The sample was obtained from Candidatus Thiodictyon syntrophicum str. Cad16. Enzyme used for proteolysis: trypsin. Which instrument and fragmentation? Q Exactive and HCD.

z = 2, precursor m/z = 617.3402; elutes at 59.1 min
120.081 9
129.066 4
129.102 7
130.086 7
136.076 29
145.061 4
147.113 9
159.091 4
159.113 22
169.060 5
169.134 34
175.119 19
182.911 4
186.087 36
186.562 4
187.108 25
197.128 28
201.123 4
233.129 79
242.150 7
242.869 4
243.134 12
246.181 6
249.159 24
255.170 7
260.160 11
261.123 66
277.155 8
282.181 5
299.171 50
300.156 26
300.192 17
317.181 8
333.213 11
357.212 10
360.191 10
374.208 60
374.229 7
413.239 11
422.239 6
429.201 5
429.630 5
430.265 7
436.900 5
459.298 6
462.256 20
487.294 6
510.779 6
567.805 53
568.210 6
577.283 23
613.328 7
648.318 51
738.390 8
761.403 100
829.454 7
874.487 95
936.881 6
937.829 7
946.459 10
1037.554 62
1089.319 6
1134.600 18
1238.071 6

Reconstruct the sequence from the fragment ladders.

The neutral mass is 1232.666 Da for the 2+ precursor at m/z 617.3402.

y series read C-terminus first; origin at water plus a proton (19.018):
y1 147.113: +128.095 = K
y2 246.181: +99.068 = V
y3 333.213: +87.032 = S
y4 462.256: +129.043 = E
y5 577.283: +115.027 = D
y6 648.318: +71.035 = A
y7 761.403: +113.085 = L/I
y8 874.487: +113.084 = L/I
y9 1037.554: +163.067 = Y
y10 1134.600: +97.046 = P
The last y ion falls 99.07 short of MH+, which corresponds to V

Series: b; read from: N-terminus; start: a proton (1.007):
b2 197.128: +196.121 = possibly P + V
b3 360.191: +163.063 = Y

The matched peptide is VPYLLADESVK, calculated mass 1232.665 Da. The masses do not tell L from I, so that choice is not read from the ladders.

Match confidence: very high, 99%
Marked peaks: 129.102 = y1-H2O, 130.086 = y1-NH3, 136.076 = imm. Y, 147.113 = y1, 159.113 = internal SV-CO, 169.134 = a2, 187.108 = internal SV, 197.128 = b2, 233.129 = internal PY-CO, 246.181 = y2, 249.159 = internal YL-CO, 261.123 = internal PY, 277.155 = internal YL, 300.156 = internal LAD, 333.213 = y3, 360.191 = b3, 374.208 = internal PYL, 413.239 = internal LLAD, 429.201 = internal LADE, 462.256 = y4, 487.294 = internal PYLL, 567.805 = y10++, 577.283 = y5, 648.318 = y6, 761.403 = y7, 874.487 = y8, 1037.554 = y9, 1134.600 = y10